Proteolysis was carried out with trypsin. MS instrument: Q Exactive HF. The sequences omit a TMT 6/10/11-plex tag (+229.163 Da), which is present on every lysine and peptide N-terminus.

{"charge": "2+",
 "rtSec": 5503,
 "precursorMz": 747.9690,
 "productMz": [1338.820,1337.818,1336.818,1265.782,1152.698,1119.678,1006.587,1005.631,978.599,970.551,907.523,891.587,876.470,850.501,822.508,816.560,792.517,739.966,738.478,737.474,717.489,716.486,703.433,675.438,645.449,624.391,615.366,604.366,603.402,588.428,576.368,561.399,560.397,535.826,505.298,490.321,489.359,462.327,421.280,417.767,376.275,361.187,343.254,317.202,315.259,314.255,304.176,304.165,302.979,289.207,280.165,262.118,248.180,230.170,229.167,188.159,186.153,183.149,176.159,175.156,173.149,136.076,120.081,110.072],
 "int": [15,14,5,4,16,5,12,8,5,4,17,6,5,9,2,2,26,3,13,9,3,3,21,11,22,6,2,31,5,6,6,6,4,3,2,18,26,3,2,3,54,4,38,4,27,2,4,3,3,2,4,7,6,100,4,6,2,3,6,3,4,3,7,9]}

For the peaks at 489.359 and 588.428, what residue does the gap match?
Taking the difference yields 99.069, in agreement with valine (V), residue mass 99.068.

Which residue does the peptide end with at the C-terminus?
Lysine [K].

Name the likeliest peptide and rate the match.
IFNVFGVIK
How sure: 99%

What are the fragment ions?
* 230.170 = whole tag
* 376.275 = y1
* 343.254 = b1
* 604.366 = b3
* 315.259 = a1
* 792.517 = y5
* 489.359 = y2
* 645.449 = y4
* 703.433 = b4
* 490.321 = b2
* 907.523 = b6
* 1152.698 = y8
* 1006.587 = b7
* 675.438 = a4
* 850.501 = b5
* 1005.631 = y7
* 120.081 = imm(F)
* 262.118 = internal FN
* 588.428 = y3
* 576.368 = a3
* 891.587 = y6
* 978.599 = a7
* 1119.678 = b8
* 361.187 = internal FNV
* 462.327 = a2
* 304.165 = internal VFG
* 822.508 = a5
Likely also present: SPPILPPHLLQVILNK, charge 3, m/z 746.47; its peaks: y3 603.402, b4 624.391, y4 716.486, b5 737.474